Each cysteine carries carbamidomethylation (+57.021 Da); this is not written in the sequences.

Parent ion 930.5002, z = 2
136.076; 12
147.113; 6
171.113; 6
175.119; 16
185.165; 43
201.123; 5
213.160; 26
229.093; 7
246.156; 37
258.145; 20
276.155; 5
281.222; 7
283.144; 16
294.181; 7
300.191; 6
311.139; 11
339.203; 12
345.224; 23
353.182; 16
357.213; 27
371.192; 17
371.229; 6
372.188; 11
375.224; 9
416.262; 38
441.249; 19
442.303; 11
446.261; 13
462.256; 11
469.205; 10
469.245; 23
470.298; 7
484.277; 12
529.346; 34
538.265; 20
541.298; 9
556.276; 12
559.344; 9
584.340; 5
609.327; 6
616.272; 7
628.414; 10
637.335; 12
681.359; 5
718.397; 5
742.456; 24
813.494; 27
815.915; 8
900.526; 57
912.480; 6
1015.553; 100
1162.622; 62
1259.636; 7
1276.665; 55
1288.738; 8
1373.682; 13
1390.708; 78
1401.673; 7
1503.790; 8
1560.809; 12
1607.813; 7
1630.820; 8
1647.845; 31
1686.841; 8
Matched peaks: y10 at 1015.553; y13 at 1390.708; y11 at 1162.622; y9 at 900.526; y12 at 1276.665; a2 at 185.165; y4 at 416.262; y2 at 246.156; y5 at 529.346; y16 at 1647.845; b4 at 357.213; y8 at 813.494; b2 at 213.160; y7 at 742.456; y3 at 345.224; int(ISG) at 258.145; y1 at 175.119; y13-NH3 at 1373.682; y15 at 1560.809; b4-H2O at 339.203; int(SGLN) at 372.188; a5 at 442.303; y6 at 628.414; y16-NH3 at 1630.820; y14 at 1503.790; y16-NH3(2+) at 815.915; int(NN) at 229.093; b5 at 470.298; y12-NH3 at 1259.636; b3 at 300.191; int(GL) at 171.113; int(ISGL) at 371.229; b6 at 584.340; int(IS) at 201.123; b7-NH3 at 681.359
First choice: VISGLNNFDSANVLAVAR
How sure: 99%
Mods: none; Elemental formula: C81H134N24O26; Error: -2.3 ppm; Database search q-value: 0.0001; Species: Synechocystis sp.; Observed mass: 1858.986 Da; Residues the ladder does not order: V1-I2

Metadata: The specimen is from Synechocystis sp. PCC 6803 substr. GT-I. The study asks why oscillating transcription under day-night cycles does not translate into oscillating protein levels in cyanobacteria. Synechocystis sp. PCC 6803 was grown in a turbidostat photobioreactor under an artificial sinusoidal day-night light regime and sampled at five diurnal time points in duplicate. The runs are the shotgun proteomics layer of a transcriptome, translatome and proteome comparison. The sample: strain: PCC 6803 substrain GT-I; material: cells; medium: BG-11; setting: turbidostat photobioreactor, artificial day-night light regime, 7% CO2. Enzymatic digestion was performed using trypsin. Which instrument and fragmentation? Q Exactive HF and HCD.